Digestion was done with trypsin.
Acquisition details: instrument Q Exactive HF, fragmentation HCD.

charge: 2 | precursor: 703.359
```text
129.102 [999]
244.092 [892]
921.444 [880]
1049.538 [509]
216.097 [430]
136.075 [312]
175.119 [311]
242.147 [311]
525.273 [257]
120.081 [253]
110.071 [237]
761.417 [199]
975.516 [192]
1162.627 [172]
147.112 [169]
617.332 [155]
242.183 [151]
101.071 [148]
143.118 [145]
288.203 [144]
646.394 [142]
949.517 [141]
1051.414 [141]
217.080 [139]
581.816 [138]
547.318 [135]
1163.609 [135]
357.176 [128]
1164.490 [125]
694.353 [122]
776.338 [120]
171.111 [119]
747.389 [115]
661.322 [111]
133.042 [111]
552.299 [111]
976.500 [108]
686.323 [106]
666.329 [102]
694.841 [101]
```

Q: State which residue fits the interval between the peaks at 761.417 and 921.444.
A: Delta = 160.027; match: cysteine (C) with carbamidomethylation (residue mass 160.031).

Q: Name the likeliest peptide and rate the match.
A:
  (cam)-DALKC(cam)DVTSALR - 0.85

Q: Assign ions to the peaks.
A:
y(1): 175.119
y(2): 288.203
y(5): 547.318
y(7): 761.417
y(8): 921.444
y(9): 1049.538
y(9)++: 525.273
y(10): 1162.627
y(10)++: 581.816
y(11)++: 617.332
b(2): 244.092
b(3): 357.176
a(2): 216.097
parent-H2O++: 694.353
parent-NH3++: 694.841
imm C(cam): 133.042

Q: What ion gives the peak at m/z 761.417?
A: m/z: 761.417 | Ion: y(7) | Description: the last 7 residues (DVTSALR), charge 1+

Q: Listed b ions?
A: b2 and b3.